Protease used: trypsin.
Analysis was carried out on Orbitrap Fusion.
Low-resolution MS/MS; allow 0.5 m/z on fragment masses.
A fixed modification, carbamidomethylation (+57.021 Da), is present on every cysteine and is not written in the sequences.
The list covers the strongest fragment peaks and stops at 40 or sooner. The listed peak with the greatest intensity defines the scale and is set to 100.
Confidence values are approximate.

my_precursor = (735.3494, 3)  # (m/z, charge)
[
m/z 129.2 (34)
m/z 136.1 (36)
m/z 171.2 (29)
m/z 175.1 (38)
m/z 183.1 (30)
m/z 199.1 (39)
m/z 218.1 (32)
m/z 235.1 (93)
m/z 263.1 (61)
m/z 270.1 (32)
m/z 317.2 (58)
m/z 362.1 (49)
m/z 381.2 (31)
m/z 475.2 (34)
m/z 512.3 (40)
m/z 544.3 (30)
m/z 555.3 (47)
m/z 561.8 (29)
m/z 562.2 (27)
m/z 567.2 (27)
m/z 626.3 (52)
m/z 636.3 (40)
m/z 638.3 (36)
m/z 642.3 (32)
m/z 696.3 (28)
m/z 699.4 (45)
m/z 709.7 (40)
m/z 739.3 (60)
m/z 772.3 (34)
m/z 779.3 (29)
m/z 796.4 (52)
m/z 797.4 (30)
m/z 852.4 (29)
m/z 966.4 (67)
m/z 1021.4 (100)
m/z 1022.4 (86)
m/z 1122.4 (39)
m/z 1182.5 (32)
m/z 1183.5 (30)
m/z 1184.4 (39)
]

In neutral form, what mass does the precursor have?
Computed: 2203.026 Da. Method: (m/z − 1.00728) × 3.

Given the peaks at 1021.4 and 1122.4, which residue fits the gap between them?
Measured gap 101.0 versus residue mass 101.0: a match to threonine (T).

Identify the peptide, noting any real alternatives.
DFVVTVCNFTPQPHSHYR
Est. probability: 99%
Lower-ranked matches: nothing close

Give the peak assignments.
Y immonium at 136.1, y(1) at 175.1, a(2) at 235.1, b(2) at 263.1, b(3) at 362.1, y(3) at 475.2, y(9)²⁺ at 561.8, y(4) or b(5) at 562.2, y(5) at 699.4, y(12)²⁺ at 772.3, y(6)-NH3 at 779.3, y(6) at 796.4, y(6)+i at 797.4, y(8) at 1021.4, y(9) at 1122.4

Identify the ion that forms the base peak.
The identity of the m/z 1021.4 peak is y(8): the last 8 residues (PQPHSHYR), charge 1+.

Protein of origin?
1,4-alpha-glucan branching enzyme GlgB (glgB, Q114I1), residues 674 to 691.

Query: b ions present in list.
b2 and b3.

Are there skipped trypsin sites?
There are none.